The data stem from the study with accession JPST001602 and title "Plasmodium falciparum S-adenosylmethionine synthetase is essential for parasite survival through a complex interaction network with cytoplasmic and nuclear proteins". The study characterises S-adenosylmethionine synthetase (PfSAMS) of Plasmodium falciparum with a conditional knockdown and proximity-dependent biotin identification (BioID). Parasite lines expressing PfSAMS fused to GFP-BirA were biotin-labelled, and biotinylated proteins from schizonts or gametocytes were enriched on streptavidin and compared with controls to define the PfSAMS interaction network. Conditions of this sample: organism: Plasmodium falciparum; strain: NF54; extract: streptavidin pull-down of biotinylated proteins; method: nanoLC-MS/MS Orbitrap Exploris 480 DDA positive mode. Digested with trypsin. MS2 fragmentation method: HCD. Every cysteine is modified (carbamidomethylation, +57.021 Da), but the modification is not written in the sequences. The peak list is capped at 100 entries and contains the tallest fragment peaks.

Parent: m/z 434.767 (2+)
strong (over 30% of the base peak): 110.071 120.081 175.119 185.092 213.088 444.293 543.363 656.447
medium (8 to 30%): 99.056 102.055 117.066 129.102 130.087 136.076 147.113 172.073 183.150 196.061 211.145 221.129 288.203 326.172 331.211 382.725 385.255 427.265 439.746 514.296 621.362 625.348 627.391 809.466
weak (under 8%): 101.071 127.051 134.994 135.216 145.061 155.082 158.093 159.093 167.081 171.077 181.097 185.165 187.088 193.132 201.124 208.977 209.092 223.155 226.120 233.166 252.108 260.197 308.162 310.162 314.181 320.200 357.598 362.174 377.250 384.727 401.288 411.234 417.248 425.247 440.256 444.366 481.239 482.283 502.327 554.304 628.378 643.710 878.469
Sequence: DPIVIGVR
How sure: very strong, 99%
Modified residues: none | Share of listed intensity explained: 45% | Measured neutral mass: 867.519 Da
Matched peaks: y1-NH3 (158.093), y1 (175.119), int(PI-CO) (183.150), a2 (185.092), int(PI) (211.145), b2 (213.088), b3-H2O (308.162), y3-NH3 (314.181), b3 (326.172), y3 (331.211), y7 2+ (377.250), b4 (425.247), y4-NH3 (427.265), y4 (444.293), y5 (543.363), y6 (656.447)
Probably mixed in: EPLGPALAHELR, 3+, precursor 434.91. Ions: y2 (288.203), y3 (417.248), y4 (554.304), y5 (625.348), y7 (809.466)